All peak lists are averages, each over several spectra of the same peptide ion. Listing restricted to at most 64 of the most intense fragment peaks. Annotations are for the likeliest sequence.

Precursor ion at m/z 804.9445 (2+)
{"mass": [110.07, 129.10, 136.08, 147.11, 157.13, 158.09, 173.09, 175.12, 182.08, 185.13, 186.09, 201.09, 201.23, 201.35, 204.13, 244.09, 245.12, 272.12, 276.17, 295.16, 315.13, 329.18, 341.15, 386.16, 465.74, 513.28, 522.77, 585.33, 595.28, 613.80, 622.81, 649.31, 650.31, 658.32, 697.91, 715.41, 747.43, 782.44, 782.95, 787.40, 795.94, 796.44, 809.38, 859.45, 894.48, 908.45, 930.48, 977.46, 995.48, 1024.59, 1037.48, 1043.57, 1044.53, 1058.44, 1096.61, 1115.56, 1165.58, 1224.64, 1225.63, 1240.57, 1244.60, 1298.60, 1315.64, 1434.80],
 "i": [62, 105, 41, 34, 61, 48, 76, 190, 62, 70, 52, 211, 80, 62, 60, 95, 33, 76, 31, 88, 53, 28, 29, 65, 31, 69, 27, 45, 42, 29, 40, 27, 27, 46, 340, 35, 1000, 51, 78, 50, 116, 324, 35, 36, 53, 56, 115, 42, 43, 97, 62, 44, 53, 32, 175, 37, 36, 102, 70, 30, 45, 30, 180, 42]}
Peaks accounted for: 175.12: y1 +R | 715.41: y7 | 1096.61: y11 | 747.43: y15++ | 244.09: b3 +N[Deamidated]AG | 513.28: b5 +IR | 894.48: b9 | 158.09: y1-NH3 | 245.12: y2-NH3 | 795.94: precursor-H2O++ | 796.44: precursor-NH3++
Peptide candidates:
- N[Deamidated]AGIRPAVNPGISVSR, probable
Modified residues: deamidation on N1 | Chemical formula: C68H117N23O22 | Calculated monoisotopic mass: 1607.8744 Da | Backbone bonds with an ion: 5 of 15

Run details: The material is from Escherichia coli. Frag. method: HCD.